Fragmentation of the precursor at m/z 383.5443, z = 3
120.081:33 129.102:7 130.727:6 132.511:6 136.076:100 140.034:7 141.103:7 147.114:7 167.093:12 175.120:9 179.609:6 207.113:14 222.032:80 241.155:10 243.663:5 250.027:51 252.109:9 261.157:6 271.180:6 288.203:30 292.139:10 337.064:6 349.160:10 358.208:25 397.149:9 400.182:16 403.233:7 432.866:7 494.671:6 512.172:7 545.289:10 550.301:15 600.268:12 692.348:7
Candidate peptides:
#1 NHPPVFVPNK (0.99)
Formula: C54H81N15O13
Matched intensity: 22%
Backbone bonds with an ion: 7 of 9
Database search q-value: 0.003
Protein: glucan endo-1,3-beta-D-glucosidase (AO090003000923, Q2UK76)
Protein positions: 599-608
Organism: Aspergillus oryzae
Identified fragments:
147.114,y1
261.157,y2
358.208,y3
179.609,y3++
252.109,b2
349.160,b3
545.289,b5
692.348,b6
129.102,y1-H2O
120.081,Imm-F

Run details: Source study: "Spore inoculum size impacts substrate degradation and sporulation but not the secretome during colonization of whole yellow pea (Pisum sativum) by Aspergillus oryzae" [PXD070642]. The study's record names Lathyrus oleraceus and Aspergillus oryzae RIB40. Conditions of this sample: material: aqueous extract of colonized pea; time: 7 days; medium: whole yellow pea (solid-state fermentation). Protein cleavage by trypsin. The instrument in this experiment was Orbitrap Exploris 480.